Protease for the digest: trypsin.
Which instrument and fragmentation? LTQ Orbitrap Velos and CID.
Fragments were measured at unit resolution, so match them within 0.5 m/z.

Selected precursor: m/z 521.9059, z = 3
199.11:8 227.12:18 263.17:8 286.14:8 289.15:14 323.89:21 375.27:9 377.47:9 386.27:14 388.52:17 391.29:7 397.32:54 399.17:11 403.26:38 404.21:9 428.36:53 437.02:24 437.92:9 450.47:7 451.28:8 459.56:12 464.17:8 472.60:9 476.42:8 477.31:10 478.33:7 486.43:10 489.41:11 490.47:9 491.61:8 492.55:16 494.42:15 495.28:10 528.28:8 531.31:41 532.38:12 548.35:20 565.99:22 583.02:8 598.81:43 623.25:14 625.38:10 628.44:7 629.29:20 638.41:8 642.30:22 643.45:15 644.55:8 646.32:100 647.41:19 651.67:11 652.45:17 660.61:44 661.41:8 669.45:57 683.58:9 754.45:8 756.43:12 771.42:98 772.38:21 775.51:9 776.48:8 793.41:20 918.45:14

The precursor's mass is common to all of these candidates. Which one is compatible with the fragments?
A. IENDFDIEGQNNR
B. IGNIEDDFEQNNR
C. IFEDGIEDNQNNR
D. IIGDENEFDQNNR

It's D: IIGDENEFDQNNR. Matched fragment ions of the b and y series: 5 for A, 6 for B, 4 for C and 15 for D.

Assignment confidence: near certain, 99%
Fragment annotation:
227.12  b2
289.15  y2
323.89  y5(2+)
386.27  b7(2+) or y3-NH3
397.32  y6(2+)
399.17  b4
403.26  y3
404.21  y3 M+1
528.28  b5
531.31  y4
532.38  y4 M+1
628.44  y5-H2O
629.29  y5-NH3 or b11-H2O(2+)
638.41  b11(2+)
642.30  b6
646.32  y5
647.41  y5 M+1
669.45  y11(2+)
771.42  b7
772.38  b7 M+1
793.41  y6
918.45  b8